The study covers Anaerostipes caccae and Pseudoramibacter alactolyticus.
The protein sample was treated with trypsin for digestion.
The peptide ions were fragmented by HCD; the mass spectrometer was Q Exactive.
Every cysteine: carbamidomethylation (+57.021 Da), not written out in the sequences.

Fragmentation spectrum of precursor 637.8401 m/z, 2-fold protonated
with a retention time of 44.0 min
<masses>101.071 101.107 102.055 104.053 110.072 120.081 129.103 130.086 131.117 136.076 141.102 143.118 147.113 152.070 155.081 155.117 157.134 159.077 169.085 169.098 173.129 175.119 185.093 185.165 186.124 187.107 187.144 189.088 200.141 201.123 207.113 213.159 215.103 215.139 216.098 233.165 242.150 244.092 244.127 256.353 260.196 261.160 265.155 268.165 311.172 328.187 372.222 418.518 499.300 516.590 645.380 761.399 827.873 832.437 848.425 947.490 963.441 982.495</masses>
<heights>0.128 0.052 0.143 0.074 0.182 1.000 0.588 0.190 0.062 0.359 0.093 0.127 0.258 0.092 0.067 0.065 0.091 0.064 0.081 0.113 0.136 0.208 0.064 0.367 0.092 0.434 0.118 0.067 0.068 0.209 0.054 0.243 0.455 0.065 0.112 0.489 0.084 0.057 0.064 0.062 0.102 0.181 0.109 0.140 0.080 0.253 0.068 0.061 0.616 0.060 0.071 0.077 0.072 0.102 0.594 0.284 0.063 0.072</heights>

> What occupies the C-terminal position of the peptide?
R, that is, arginine.

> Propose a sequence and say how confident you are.
DVLVSFDPNLR, 99%

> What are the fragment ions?
120.081  Imm-F
175.119  y1+
187.107  a2+
215.103  b2+
328.187  b3+
499.300  y4+
761.399  y6+
848.425  y7+
947.490  y8+